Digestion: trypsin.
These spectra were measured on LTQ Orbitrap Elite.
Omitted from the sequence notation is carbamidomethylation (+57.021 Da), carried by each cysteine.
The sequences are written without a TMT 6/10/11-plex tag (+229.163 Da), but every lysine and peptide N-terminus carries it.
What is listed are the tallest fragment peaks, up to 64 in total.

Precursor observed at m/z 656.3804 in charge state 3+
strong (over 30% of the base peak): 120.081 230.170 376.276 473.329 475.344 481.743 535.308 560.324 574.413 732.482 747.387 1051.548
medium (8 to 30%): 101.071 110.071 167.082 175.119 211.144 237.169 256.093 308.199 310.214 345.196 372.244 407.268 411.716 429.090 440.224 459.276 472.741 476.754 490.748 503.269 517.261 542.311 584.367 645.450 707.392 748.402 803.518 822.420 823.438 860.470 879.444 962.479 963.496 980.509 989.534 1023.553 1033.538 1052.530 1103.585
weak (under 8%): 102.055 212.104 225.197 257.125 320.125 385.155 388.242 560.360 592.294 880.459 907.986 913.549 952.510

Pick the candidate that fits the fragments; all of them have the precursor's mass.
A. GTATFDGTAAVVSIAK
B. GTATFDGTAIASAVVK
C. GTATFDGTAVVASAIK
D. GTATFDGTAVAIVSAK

GTATFDGTAIASAVVK, labeled B. Compare the matched b and y ions: 7 for A, 12 for B, 7 for C and 7 for D.

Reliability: 99%
Annotation: y1 (376.276) | y2 (475.344) | y3 (574.413) | y4 (645.450) | y5 (732.482) | y6 (803.518) | b2 (388.242) | b3 (459.276) | b4 (560.324) | b5 (707.392) | b6 (822.420) | b7 (879.444) | b4-H2O (542.311) | b8-H2O (962.479) | internal FDG (320.125) | imm(F) (120.081) | whole tag (230.170)